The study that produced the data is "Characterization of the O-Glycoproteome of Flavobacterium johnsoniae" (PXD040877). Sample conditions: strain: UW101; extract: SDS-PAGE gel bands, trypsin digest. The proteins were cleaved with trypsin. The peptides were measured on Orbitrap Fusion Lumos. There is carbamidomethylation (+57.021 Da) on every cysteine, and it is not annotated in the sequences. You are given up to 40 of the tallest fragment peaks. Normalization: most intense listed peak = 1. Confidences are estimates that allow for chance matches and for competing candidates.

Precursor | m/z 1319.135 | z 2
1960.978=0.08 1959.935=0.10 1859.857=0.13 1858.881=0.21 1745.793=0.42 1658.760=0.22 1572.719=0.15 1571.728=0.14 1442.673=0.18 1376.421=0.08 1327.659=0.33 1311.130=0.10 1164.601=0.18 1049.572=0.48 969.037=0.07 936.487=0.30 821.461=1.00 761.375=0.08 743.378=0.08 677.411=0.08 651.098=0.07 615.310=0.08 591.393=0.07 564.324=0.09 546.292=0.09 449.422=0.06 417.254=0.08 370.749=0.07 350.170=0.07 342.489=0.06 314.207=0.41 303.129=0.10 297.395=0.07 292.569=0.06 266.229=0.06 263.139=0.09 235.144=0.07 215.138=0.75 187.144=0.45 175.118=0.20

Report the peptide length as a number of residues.
The peptide has 23 residues.

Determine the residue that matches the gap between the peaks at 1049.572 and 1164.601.
The gap comes to 115.029. The residue that fits is aspartate (D), residue mass 115.027.

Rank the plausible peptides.
1. TIVYSNTLSSEDYDIDGSLFNKR (confidence 99%)

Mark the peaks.
ion	m/z
y1	175.118
a2	187.144
b2	215.138
internal VY-28	235.144
internal VY	263.139
internal SNT	303.129
b3	314.207
internal VYS	350.170
y3	417.254
b5-18	546.292
y4	564.324
y5	677.411
b7-18	761.375
y7	821.461
y8	936.487
y9	1049.572
y10	1164.601
y11	1327.659
y13	1571.728
y13 iso1	1572.719
y14	1658.760
y15	1745.793
y16	1858.881
y17	1959.935

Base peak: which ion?
That's y7 at m/z 821.461, in other words the last 7 residues (GSLFNKR), charge 1+.

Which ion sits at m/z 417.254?
Identity of m/z 417.254: y3 - the last 3 residues (NKR), charge 1+.

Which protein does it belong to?
histidine kinase (Fjoh_3461, A5FE88), residues 97 to 119.